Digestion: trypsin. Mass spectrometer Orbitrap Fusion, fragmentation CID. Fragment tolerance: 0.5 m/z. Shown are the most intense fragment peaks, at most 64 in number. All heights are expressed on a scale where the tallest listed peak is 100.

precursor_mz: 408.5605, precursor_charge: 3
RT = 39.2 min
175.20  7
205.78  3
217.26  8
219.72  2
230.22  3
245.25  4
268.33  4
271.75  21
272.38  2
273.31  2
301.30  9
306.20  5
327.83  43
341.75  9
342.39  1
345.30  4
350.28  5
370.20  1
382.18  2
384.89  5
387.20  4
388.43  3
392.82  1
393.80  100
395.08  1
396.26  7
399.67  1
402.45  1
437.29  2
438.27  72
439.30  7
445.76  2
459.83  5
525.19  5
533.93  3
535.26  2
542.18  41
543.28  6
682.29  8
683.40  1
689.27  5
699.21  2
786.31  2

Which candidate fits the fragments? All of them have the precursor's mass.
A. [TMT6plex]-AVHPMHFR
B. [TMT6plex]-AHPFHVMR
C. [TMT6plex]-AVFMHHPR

B, namely [TMT6plex]-AHPFHVMR. Count the b and y ions that match: 4 for A, 17 for B and 5 for C.

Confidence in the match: 99%
Explained peaks:
y(6)++	393.80
b(2)	438.27
y(4)	542.18
y(4)++	271.75
b(1)	301.30
b(4)++	341.75
b(4)	682.29
b(2) isotope	439.30
y(1)	175.20
y(4) isotope	543.28
b(6)++	459.83
y(2)	306.20
y(5)	689.27
y(5)++	345.30
y(3)-H2O	387.20
b(3)++	268.33
a(1)	273.31
b(3)	535.26
b(2)++	219.72
b(4) isotope	683.40